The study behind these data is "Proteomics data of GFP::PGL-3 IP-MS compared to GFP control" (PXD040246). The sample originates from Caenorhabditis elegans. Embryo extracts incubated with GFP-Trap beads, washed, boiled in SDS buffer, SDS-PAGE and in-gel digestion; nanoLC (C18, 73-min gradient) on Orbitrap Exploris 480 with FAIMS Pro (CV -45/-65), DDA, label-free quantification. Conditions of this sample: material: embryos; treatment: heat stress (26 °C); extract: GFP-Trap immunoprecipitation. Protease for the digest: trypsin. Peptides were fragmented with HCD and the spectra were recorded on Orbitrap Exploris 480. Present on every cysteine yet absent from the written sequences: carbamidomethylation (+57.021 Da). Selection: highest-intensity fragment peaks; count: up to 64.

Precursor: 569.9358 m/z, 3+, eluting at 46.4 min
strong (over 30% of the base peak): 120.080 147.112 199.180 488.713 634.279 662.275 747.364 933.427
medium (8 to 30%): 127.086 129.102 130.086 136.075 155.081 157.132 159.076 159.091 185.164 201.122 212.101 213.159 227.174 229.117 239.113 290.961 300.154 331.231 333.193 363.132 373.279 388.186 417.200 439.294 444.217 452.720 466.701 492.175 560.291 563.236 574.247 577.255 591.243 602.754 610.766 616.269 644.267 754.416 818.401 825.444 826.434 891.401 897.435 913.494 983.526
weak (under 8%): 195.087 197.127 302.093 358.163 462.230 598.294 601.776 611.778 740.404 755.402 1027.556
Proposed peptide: M[+15.9949]SQEVAIDALGDEWK
Certainty: 99%
Modifications: oxidation on M1 | Elemental formula: C73H114N18O27S | Calculated mass: 1706.7822 Da | Precursor error: +2.0 ppm | Protein match: Small ribosomal subunit protein eS6 (rps-6, Q9NEN6) | Neutral mass: 1706.786 Da | Stretches of unproven order: M1-Q3
Ion assignments: y1-18 129.102; y1-17 130.086; y1 147.112; imm W 159.091; internal-EV-28 201.122; internal-EV 229.117; internal-EVA 300.154; y2 333.193; b3 363.132; y3-18 444.217; y3 462.230; b4 492.175; y4 577.255; b5 591.243; y5-18 616.269; y5 634.279; b6-18 644.267; b6 662.275; y6 747.364; y7 818.401; y8 933.427